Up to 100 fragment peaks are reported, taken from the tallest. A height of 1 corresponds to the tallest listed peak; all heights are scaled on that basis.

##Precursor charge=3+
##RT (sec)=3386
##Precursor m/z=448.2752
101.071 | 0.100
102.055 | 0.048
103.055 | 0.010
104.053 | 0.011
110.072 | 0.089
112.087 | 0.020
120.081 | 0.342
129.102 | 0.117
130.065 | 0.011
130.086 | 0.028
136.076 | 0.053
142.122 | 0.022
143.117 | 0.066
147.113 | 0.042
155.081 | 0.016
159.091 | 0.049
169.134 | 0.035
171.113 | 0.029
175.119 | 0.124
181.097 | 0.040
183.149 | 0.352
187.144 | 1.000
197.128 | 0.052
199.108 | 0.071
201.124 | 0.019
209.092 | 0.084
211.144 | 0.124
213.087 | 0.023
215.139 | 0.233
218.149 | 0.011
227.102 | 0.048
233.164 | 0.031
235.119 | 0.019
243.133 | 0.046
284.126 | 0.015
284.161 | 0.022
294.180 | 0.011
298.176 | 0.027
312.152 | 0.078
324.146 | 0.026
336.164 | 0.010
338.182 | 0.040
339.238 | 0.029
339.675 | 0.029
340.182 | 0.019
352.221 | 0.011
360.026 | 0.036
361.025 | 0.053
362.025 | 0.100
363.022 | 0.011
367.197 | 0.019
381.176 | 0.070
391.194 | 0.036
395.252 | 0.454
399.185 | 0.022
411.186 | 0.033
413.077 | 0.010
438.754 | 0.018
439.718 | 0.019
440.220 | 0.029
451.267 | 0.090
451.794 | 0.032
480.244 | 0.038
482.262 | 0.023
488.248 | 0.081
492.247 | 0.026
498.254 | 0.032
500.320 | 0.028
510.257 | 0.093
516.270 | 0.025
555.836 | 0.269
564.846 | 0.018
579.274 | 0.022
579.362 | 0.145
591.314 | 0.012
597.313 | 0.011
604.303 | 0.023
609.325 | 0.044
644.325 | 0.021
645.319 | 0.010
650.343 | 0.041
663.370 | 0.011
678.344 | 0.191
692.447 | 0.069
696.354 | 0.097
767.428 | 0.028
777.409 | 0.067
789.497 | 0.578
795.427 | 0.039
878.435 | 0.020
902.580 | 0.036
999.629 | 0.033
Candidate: TLEPIPLKLYR
Certainty: very strong
Mods: none
Molecular formula: C64H107N15O16
Theoretical neutral mass: 1341.8020 Da
Share of listed intensity explained: 60%
From protein: UBX domain-containing protein 11 (UBXN11, Q5T124)
Position in protein: 229-239
Precursor neutral mass: 1341.804 Da
Peak assignments:
187.14: a2
789.50: y6
395.25: y6(2+)
183.15: internal PI-CO
555.84: y9-H2O(2+)
215.14: b2
579.36: y4
175.12: y1
211.14: internal PI
451.27: y3
209.09: internal EP-H2O
199.11: internal EP-CO
692.45: y5
136.08: Y immonium
197.13: b2-H2O
227.10: internal EP
102.06: E immonium
243.13: internal LE
338.18: y2
902.58: y7
999.63: y8
451.79: y7(2+)
339.24: internal PLK
500.32: y8(2+)
112.09: R-NH3 immonium
564.85: y9(2+)

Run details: organism=Homo sapiens. Conditions of this sample: material: ejaculated spermatozoa. Proteins were proteolysed with trypsin. Fragmentation: HCD.